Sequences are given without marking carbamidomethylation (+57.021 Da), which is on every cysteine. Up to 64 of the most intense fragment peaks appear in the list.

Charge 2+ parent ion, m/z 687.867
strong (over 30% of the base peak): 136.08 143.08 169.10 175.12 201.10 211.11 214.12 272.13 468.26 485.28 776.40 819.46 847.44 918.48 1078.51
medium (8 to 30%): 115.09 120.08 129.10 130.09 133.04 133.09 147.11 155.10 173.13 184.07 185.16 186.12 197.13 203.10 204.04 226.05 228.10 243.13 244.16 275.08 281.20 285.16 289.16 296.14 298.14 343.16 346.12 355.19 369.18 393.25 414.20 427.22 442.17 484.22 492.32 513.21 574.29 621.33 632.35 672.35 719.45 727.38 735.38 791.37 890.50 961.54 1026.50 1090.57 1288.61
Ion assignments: 147.11 y1, 393.25 y3, 492.32 y4, 819.46 y7, 890.50 y8, 961.54 y9, 1090.57 y10, 143.08 b2, 214.12 b3, 285.16 b4, 414.20 b5, 129.10 y1-H2O, 130.09 y1-NH3, 115.09 a2, 186.12 a3, 343.16 internal-AAAE, 369.18 internal-EAAP, 427.22 internal-PTEV, 574.29 internal-PTEVF, 120.08 imm. F
Best hit: AAAAEAAPTEVFVK
Probability correct: 99%
Next best: none found
Modifications: none | Formula: C62H99N15O20 | Calculated monoisotopic mass: 1373.7191 Da | Intensity explained: 29% | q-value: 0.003 | Observed mass: 1373.719 Da | Termini: one end was not made by the enzyme | Residues the ladder does not order: P8-E10, F12-V13

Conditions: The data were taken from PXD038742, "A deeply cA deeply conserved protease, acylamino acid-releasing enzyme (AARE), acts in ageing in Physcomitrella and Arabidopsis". Recorded for this sample: organism: Physcomitrella patens. The protease here was trypsin. Measured on Q Exactive.